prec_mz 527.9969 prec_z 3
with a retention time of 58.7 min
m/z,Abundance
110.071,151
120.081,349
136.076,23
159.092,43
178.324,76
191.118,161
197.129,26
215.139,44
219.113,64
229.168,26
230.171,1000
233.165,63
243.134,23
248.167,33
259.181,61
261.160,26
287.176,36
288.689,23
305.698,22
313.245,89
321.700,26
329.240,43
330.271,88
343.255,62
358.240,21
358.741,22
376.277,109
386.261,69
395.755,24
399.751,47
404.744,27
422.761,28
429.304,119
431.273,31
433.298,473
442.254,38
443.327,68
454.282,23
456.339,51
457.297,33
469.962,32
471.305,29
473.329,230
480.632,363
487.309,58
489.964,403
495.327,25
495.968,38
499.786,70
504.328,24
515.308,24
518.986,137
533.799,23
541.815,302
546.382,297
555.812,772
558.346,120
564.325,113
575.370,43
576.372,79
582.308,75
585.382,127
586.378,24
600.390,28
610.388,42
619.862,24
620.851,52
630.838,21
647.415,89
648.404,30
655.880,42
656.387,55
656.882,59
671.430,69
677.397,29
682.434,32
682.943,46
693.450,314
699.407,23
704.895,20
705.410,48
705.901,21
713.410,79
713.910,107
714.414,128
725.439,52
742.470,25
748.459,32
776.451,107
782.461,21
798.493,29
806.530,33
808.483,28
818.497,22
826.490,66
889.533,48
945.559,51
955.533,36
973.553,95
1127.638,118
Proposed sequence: AFAK[TMT6plex]ELFLGK[TMT6plex]
ID confidence: 95%
Chemical formula: C71[13C]8H126N14[15N]2O17 | Theoretical neutral mass: 1580.9696 Da | Error: -0.5 ppm | Share of listed intensity explained: 37% | Bond coverage: 7 of 9 | Source protein: Complex I assembly factor ACAD9, mitochondrial (ACAD9, Q9H845) | Residues: 38-47 | Species: Homo sapiens | Precursor neutral mass: 1580.969 Da | Residues the ladder does not order: A1-F2, A3-K4
Peaks accounted for:
| m/z | ion |
|---|---|
| 120.081 | immonium F |
| 191.118 | a2 |
| 219.113 | b2 |
| 230.171 | intact tag |
| 376.277 | y1 |
| 433.298 | y2 |
| 546.382 | y3 |
| 558.346 | AK[TMT6plex]E internal |
| 576.372 | FAK[TMT6plex] internal |
| 600.390 | K[TMT6plex]EL internal |
| 647.415 | b4 |
| 671.430 | AK[TMT6plex]EL internal |
| 682.434 | y8++ |
| 693.450 | y4 |
| 705.410 | FAK[TMT6plex]E internal |
| 748.459 | a5 |
| 776.451 | b5 |
| 806.530 | y5 |
| 889.533 | b6 |

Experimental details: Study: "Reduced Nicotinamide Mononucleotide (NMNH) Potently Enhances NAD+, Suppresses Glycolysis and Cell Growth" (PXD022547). Organism: Homo sapiens. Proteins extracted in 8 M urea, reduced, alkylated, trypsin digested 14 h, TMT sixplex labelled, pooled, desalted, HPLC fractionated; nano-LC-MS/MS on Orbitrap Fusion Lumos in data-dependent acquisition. Sample conditions: material: cultured cells. Proteins were subjected to digestion with trypsin. The spectra come from Orbitrap Fusion Lumos, and fragmentation was by HCD.